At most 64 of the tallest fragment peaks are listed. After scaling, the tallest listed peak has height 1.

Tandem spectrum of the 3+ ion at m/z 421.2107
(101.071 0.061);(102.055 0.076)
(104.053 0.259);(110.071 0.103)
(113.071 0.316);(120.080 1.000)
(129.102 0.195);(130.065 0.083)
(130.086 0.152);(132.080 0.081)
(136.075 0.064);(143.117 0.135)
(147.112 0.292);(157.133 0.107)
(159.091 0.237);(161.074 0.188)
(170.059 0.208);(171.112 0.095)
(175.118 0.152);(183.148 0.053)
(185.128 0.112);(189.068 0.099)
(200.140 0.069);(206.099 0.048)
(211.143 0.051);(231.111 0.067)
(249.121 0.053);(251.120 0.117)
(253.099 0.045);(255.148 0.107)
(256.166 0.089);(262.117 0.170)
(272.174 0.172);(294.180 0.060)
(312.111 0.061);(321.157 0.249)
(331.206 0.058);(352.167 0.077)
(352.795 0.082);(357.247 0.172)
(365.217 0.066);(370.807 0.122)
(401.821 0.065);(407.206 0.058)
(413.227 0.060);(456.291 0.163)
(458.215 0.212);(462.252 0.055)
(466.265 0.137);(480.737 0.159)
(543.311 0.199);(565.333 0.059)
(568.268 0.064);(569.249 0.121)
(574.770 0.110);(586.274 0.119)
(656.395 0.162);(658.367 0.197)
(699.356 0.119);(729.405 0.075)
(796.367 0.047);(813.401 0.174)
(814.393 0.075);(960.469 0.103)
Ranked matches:
1. LGMFNIQHC(pam)K - 99%
PTMs: propionamide on C9
Mass error: -0.4 ppm
Backbone bonds with an ion: 9 of 9
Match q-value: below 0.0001
Measured neutral mass: 1260.610 Da
Order taken from the database: none
Peaks accounted for: 147.112 = y(1)+ +K, 321.157 = y(2)+ +C(pam), 458.215 = y(3)+ +H, 586.274 = y(4)+ +Q, 699.356 = y(5)+ +I, 813.401 = y(6)+ +N, 407.206 = y(6)++, 960.469 = y(7)+ +F, 480.737 = y(7)++, 574.770 = y(9)++ +GM, 171.112 = b(2)+ +LG, 129.102 = y(1)-H2O+, 130.086 = y(1)-NH3+, 568.268 = y(4)-H2O+, 569.249 = y(4)-NH3+, 796.367 = y(6)-NH3+, 143.117 = a(2)+, 161.074 = int. GM-CO, 189.068 = int. GM, 262.117 = int. FN, 312.111 = int. HC(pam), 101.071 = imm Q, 104.053 = imm M, 110.071 = imm H, 120.080 = imm F

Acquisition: The sample is from Homo sapiens. Recorded for this sample: material: brain tissue, Brodmann area 39; extract: sarkosyl-insoluble fraction; clinical group: Pick's disease. Digestion: trypsin. Peptides were fragmented with HCD and the spectra were recorded on Q Exactive HF.